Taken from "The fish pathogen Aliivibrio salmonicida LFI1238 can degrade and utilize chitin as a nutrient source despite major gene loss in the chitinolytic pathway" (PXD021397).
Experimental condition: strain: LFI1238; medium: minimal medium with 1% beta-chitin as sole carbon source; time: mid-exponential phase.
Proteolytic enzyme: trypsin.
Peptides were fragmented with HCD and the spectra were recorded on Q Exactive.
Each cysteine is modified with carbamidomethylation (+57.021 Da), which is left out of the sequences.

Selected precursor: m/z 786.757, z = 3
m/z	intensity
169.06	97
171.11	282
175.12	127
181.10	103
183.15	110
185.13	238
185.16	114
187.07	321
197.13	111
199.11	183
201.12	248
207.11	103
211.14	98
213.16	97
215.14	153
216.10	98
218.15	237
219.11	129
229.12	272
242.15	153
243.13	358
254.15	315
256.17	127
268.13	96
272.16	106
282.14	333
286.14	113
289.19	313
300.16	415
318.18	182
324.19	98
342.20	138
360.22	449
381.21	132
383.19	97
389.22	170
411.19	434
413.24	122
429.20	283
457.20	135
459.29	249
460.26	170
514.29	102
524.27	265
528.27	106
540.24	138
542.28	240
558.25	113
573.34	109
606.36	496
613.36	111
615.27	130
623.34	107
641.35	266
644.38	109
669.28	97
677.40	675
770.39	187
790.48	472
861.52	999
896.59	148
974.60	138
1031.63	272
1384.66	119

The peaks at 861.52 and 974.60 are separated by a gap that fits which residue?
They sit 113.08 apart, and that matches leucine or isoleucine (L/I) (residue mass 113.08).

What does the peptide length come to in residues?
Peptide length = 24 residues.

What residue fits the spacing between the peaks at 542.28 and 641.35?
The difference is 99.07, which corresponds to valine (V), residue mass 99.07.

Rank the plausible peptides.
EGIELVEPTSGNTGIALAFVAAAK (99%)

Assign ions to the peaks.
mz,ion
861.52,y9+
677.40,y7+
606.36,y6+
790.48,y8+
360.22,y4+
411.19,b4-H2O+
300.16,b3+
243.13,int IE
282.14,b3-H2O+
187.07,b2+
289.19,y3+
429.20,b4+
171.11,int GI
229.12,int VE
1031.63,y11+
641.35,b6+
524.27,b5-H2O+
459.29,y5+
201.12,y2-NH3+
542.28,b5+
185.13,int IA
218.15,y2+
770.39,b7+
199.11,int PT
318.18,int AFV
389.22,int AFVA
242.15,int GIA
215.14,int IE-CO
974.60,y10+
342.20,int ELV
457.20,int PTSGN
219.11,int AF
256.17,int ALA
413.24,int GIEL
1384.66,b14+
185.16,int LV-CO
286.14,int PTS
558.25,int PTSGNT
613.36,a6+
623.34,b6-H2O+
272.16,a3+
181.10,int PT-H2O
514.29,a5+
324.19,int ELV-H2O
216.10,int NT
169.06,b2-H2O+
213.16,int LV
268.13,int PTS-H2O

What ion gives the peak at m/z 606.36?
The identity of the m/z 606.36 peak is y6+: the last 6 residues (FVAAAK), charge 1+.

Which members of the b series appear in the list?
b2, b3, b4, b5, b6, b7 and b14.

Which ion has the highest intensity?
Peak at m/z 861.52, assigned y9+: the last 9 residues (ALAFVAAAK), charge 1+.